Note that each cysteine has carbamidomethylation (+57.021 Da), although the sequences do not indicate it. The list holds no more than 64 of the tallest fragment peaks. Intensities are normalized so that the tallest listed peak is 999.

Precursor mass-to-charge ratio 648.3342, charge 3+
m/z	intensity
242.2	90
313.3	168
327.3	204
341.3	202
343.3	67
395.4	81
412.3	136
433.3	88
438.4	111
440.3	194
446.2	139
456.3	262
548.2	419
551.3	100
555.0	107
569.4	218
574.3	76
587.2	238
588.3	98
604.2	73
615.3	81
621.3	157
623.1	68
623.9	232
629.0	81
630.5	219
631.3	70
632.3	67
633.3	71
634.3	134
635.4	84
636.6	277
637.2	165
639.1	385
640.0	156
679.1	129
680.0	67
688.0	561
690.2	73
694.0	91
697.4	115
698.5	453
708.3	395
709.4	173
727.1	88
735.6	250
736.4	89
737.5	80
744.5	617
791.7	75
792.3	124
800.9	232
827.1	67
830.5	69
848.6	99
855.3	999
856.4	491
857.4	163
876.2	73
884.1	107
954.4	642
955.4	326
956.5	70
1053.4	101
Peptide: SAALLLQNEQNNVDGQTK
Posterior probability: 90%
Formula: C80H135N25O31 | Theoretical neutral mass: 1941.9756 Da | Mass error: +2.7 ppm | Explained intensity: 29% | Precursor neutral mass: 1941.981 Da
Peaks accounted for: y(4) = 433.3, y(5) = 548.2, y(11)++ = 623.9, y(12)++ = 688.0, y(13)++ = 744.5, y(14)++ = 800.9, b(4) = 343.3, b(5) = 456.3, b(6) = 569.4, b(7) = 697.4, b(13)++ = 698.5, b(6)-H2O = 551.3, b(5)-H2O or y(8)++ = 438.4, b(16)++ or y(15)-H2O++ = 848.6

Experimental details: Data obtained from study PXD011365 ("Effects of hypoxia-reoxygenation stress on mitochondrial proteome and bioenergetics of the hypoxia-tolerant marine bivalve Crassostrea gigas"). Origin (species): Magallana gigas. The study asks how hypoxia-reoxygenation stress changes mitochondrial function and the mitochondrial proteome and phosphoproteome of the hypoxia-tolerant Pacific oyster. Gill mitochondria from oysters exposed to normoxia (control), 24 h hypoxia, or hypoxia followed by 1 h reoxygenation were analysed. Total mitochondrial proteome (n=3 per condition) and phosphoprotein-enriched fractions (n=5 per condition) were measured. Sample conditions: material: gill mitochondria; extract: phosphoprotein-enriched mitochondrial proteins. Enzyme used for proteolysis: trypsin. MS2 resolution: low (0.5 m/z tolerance).